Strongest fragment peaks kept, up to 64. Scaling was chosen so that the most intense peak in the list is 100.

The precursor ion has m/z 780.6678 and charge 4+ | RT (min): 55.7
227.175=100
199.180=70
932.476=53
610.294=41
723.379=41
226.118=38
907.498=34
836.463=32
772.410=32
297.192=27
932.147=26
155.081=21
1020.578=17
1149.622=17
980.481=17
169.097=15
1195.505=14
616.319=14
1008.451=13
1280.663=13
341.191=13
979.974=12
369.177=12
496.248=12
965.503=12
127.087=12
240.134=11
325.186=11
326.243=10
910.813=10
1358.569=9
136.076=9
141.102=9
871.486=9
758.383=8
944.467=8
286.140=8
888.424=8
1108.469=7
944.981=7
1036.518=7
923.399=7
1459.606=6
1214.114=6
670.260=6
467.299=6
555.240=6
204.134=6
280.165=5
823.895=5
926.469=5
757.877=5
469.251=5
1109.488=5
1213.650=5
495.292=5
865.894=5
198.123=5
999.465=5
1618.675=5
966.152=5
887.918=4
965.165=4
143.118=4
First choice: LLVPAAEGEDSLKKM[Oxidation]QLMELAILNGTYR
P(correct): 85%
Not ruled out: n/a
Modifications: oxidation on M15 | Molecular formula: C137H231N35O43S2 | Calculated monoisotopic mass: 3118.6406 Da | Share of listed intensity explained: 57% | Protein match: KH domain-containing RNA-binding protein QKI (QKI, Q96PU8) | Taxon: Homo sapiens | Observed mass: 3118.642 Da
Peak identities: 136.076 is imm. Y, 141.102 is PA-CO internal, 169.097 is PA internal, 199.180 is a2, 227.175 is b2, 240.134 is PAA internal, 326.243 is b3, 369.177 is PAAE internal, 496.248 is y4, 555.240 is PAAEGE internal, 610.294 is y5, 723.379 is y6, 836.463 is y7, 907.498 is y8, 932.147 is y25+++, 932.476 is y25+++ 13C, 965.165 is y26+++, 965.503 is y26+++ 13C, 1020.578 is y9, 1149.622 is y10, 1280.663 is y11

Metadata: The sample material stems from Homo sapiens. Peptides were generated by digestion with trypsin. Ions fragmented via HCD.